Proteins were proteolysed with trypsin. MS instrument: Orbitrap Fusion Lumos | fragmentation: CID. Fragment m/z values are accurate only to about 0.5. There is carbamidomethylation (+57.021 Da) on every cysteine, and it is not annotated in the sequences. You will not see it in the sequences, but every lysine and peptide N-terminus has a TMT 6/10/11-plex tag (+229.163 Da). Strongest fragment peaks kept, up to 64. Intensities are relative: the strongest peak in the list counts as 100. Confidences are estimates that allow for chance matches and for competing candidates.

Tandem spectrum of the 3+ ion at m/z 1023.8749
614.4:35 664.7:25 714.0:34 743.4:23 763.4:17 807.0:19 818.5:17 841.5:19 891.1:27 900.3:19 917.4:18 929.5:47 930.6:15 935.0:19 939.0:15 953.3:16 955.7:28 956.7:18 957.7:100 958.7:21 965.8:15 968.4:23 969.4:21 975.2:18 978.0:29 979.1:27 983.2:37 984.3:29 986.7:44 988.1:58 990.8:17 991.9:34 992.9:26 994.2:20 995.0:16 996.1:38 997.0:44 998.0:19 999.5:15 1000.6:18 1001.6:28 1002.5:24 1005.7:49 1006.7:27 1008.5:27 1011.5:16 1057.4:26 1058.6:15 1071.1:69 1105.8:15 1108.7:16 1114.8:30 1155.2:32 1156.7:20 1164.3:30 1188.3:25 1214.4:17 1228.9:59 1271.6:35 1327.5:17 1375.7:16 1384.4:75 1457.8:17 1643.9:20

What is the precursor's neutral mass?
3068.603 Da, which is the difference m/z − 1.00728 multiplied by 3.

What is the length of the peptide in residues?
It contains 26 residues.

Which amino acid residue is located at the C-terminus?
Residue: arginine (R).

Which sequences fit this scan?
1) DRAVFPQNGLVVSSVDVQSVEPVDQR | 0.99

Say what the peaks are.
y5 614.4 | b10++ 664.7 | b11++ 714.0 | y6 743.4 | b12++ 763.4 | b13++ 807.0 | b5 818.5 | b14-H2O++ 841.5 | b15-H2O++ 891.1 | b15++ 900.3 | y8 929.5 | y8 isotope 930.6 | y9 1057.4 | y9 isotope 1058.6 | b18++ 1071.1 | b19-H2O++ 1105.8 | b19++ 1114.8 | b20-H2O++ 1155.2 | y10 1156.7 | b20++ 1164.3 | b21++ 1228.9 | y11 1271.6 | b24++ 1384.4 | y13 1457.8 | y15 1643.9

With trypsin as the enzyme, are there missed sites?
Missed cleavages: 1; C-terminal to R2.

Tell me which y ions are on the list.
y5, y6, y8, y9, y10, y11, y13 and y15.

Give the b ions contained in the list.
b5, b10, b11, b12, b13, b15, b18, b19, b20, b21 and b24.